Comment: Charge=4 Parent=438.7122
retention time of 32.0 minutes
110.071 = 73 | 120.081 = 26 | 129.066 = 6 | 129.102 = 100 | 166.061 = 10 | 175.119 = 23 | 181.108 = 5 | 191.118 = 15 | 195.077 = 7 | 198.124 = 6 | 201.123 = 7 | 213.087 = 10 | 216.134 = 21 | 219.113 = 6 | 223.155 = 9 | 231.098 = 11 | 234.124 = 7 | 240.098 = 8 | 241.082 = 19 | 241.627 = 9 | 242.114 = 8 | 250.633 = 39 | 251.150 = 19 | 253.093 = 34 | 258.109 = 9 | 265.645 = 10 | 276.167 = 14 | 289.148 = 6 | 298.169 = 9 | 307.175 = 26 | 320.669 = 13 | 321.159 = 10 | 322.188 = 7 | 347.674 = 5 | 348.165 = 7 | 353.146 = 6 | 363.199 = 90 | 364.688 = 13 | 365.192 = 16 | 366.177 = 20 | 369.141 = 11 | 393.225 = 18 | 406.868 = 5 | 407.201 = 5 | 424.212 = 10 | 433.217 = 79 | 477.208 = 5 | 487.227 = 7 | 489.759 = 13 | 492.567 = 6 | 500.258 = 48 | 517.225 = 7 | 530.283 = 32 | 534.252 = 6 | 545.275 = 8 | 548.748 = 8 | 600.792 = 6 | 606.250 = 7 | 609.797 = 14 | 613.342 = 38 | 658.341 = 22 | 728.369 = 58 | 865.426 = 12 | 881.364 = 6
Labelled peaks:
175.119	y1
276.167	y2
363.199	y3
500.258	y4
250.633	y4^2+
613.342	y5
307.175	y5^2+
728.369	y6
364.688	y6^2+
865.426	y7
433.217	y7^2+
289.148	y7^3+
489.759	y8^2+
517.225	b4
241.627	y4-H2O^2+
298.169	y5-H2O^2+
424.212	y7-H2O^2+
545.275	y9-H2O^2+
609.797	y10-NH3^2+
242.114	b2-NH3
223.155	int LH-CO
240.098	int EQ-H2O
251.150	int LH
253.093	int HD
258.109	int EQ
366.177	int LHD
110.071	Imm-H
Putative IDs:
- (+43.01)-SKEEQELHDIHSTR (confidence 0.99)
Error: -2.1 ppm | Backbone bonds with an ion: 9 of 13 | Species: Homo sapiens | Observed mass: 1750.820 Da | Residues whose order the peaks leave open: S1-E4, Q5-E6

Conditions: Source species: Homo sapiens. Experimental condition: clinical group: histologically normal; time: adult; material: frontal cortex; extract: basic reversed-phase peptide fractionation; method: basic reversed-phase fractionation, LTQ Orbitrap Elite; fraction: 13. The protein sample was treated with trypsin for digestion. Which fragmentation method? HCD.